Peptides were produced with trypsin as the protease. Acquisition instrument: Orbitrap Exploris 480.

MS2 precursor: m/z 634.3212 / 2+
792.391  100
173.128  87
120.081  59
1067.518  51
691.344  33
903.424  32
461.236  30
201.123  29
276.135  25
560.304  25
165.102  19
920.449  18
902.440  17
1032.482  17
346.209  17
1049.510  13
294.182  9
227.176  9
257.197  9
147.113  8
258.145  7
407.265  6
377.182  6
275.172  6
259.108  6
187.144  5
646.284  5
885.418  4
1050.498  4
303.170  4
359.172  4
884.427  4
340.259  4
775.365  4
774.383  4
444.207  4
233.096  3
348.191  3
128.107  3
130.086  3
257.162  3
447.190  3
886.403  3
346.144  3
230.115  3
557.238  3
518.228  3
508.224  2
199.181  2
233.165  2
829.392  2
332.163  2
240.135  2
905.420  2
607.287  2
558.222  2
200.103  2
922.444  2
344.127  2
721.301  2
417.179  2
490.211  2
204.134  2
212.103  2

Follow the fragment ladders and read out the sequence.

The precursor ion (m/z 634.3212, charge 2+) has a neutral mass of 1266.628 Da.

The y-ion series, read from the C-terminus, with a start of 19.018 (water plus a proton):
y1 147.113: +128.095 = K
y2 275.172: +128.059 = Q
y3 346.209: +71.037 = A
y4 461.236: +115.027 = D
y5 560.304: +99.068 = V
y6 691.344: +131.040 = M
y7 792.391: +101.047 = T
y8 920.449: +128.058 = Q
y9 1067.518: +147.069 = F
Gap from the last y ion to MH+: 200.12 = a gap that may be L/I + S, or T + V (this step gives no order)

The b-ion series, read from the N-terminus, with a start of 1.007 (one proton):
b2 201.123: +200.116 = a gap that may be L/I + S, or T + V (this step gives no order)
b3 348.191: +147.068 = F

Sequence with mass gaps: <gap 200.116>FQTMVDAQK.

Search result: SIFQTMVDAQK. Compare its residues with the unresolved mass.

SI weighs 200.116, for the gap of 200.116.
Calculated mass 1266.628 Da; observed 1266.628 Da.

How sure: confident
Annotation: 120.08 = imm(F), 130.09 = y1-NH3, 147.11 = y1, 173.13 = a2, 200.10 = int. AQ, 201.12 = b2, 212.10 = int. QT-H2O, 230.12 = int. QT, 233.10 = int. TM, 257.16 = y2-H2O, 258.15 = y2-NH3, 275.17 = y2, 276.14 = int. FQ, 332.16 = int. TMV, 346.14 = int. MVD, 346.21 = y3, 348.19 = b3, 359.17 = int. FQT-H2O, 377.18 = int. FQT, 417.18 = int. MVDA, 444.21 = y4-NH3, 447.19 = int. TMVD, 461.24 = y4, 508.22 = int. FQTM, 560.30 = y5, 691.34 = y6, 774.38 = y7-H2O, 775.37 = y7-NH3, 792.39 = y7, 902.44 = y8-H2O, 903.42 = y8-NH3, 920.45 = y8, 1049.51 = y9-H2O, 1050.50 = y9-NH3, 1067.52 = y9